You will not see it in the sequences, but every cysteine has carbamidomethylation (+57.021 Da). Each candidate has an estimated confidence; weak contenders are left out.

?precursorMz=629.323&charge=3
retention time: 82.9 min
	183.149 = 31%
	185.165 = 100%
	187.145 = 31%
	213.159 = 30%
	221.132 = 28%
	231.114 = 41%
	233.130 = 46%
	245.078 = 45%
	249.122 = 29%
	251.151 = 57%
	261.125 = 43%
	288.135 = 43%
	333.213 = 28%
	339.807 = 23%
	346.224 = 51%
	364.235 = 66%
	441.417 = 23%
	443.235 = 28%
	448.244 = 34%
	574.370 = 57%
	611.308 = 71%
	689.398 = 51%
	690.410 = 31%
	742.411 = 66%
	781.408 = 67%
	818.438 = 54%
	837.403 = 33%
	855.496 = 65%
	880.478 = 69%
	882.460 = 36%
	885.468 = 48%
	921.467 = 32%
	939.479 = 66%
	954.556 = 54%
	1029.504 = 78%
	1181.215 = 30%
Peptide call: HLLPIDEEGTGLYDSVK [confident, 99%]
Modified residues: none | Formula: C84H132N20O29 | Calculated mass: 1884.9469 Da | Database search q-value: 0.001 | Protein match: Uncharacterized protein (RvY_15333-1, A0A1D1VVU3) | Position in protein: 147-163 | Observed mass: 1884.947 Da | Order not fixed by the main ion series: H1-L2, P4-I5, G11-L12, S15-K17
Ion assignments:
	183.149 = 31% unknown
	185.165 = 100% unknown
	187.145 = 31% unknown
	213.159 = 30% unknown
	221.132 = 28% unknown
	231.114 = 41% unknown
	233.130 = 46% unknown
	245.078 = 45% unknown
	249.122 = 29% unknown
	251.151 = 57% b2
	261.125 = 43% unknown
	288.135 = 43% unknown
	333.213 = 28% y3
	339.807 = 23% unknown
	346.224 = 51% b3-H2O
	364.235 = 66% b3
	441.417 = 23% unknown
	443.235 = 28% unknown
	448.244 = 34% y4
	574.370 = 57% b5
	611.308 = 71% y5
	689.398 = 51% b6
	690.410 = 31% unknown
	742.411 = 66% unknown
	781.408 = 67% y7
	818.438 = 54% b7
	837.403 = 33% unknown
	855.496 = 65% unknown
	880.478 = 69% unknown
	882.460 = 36% y8
	885.468 = 48% unknown
	921.467 = 32% y9-H2O
	939.479 = 66% y9
	954.556 = 54% unknown
	1029.504 = 78% unknown
	1181.215 = 30% unknown

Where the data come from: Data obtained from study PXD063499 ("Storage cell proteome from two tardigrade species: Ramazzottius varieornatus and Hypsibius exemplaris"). Species in the dataset: Ramazzottius varieornatus and Hypsibius exemplaris. Cleavage enzyme: trypsin. MS instrument: Orbitrap Exploris 480 | fragmentation: HCD.